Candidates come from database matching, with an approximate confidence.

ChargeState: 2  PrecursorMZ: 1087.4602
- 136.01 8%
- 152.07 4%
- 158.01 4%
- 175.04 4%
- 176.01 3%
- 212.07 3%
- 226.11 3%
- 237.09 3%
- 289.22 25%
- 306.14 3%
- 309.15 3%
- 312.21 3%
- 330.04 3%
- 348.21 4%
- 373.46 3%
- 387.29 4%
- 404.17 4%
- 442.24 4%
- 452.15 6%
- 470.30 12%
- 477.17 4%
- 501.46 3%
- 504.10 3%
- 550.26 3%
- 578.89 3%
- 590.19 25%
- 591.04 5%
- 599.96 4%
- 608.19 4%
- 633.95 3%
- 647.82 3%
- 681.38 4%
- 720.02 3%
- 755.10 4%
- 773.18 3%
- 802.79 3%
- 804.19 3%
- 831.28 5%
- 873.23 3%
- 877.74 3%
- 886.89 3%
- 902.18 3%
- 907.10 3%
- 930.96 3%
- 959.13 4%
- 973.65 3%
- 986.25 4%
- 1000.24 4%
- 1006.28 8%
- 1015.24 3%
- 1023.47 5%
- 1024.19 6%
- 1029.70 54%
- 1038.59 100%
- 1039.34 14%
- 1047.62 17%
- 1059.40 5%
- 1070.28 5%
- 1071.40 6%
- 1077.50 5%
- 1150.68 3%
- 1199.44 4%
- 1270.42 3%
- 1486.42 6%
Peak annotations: [(175.04, "y1 +R"), (289.22, "y3 +GG"), (404.17, "y4 +D"), (590.19, "y6 +GE"), (1000.24, "y10"), (470.30, "b4"), (1006.28, "b10"), (1077.50, "b11 +A"), (158.01, "y1-NH3"), (136.01, "y3-H2O 2+"), (831.28, "y9-H3PO4"), (902.18, "y10-H3PO4"), (1070.28, "y12-H3PO4"), (1199.44, "y13-H3PO4"), (1270.42, "y14-H3PO4"), (452.15, "b4-H2O"), (550.26, "b5-NH3"), (1059.40, "b11-H2O"), (442.24, "a4"), (1038.59, "parent-H3PO4 2+"), (591.04, "y6 13C")]
What it could be:
1) ESPRPPAAAEAPAGS(ph)DGEDGGR [near certain, 99%]
Modifications: phosphorylation on S15
Elemental formula: C84H133N28O38P
Mass error: -0.7 ppm
Intensity explained: 52%
Species: Mus musculus
Precursor neutral mass: 2172.906 Da
Order not shown by the fragments: E1-R4, P5-E10, A13-D16, G17-E18

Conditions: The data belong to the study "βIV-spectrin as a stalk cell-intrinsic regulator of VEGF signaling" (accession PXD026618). Organism: Mus musculus. Data were collected on Orbitrap Fusion Lumos. Low-resolution MS/MS; allow 0.5 m/z on fragment masses.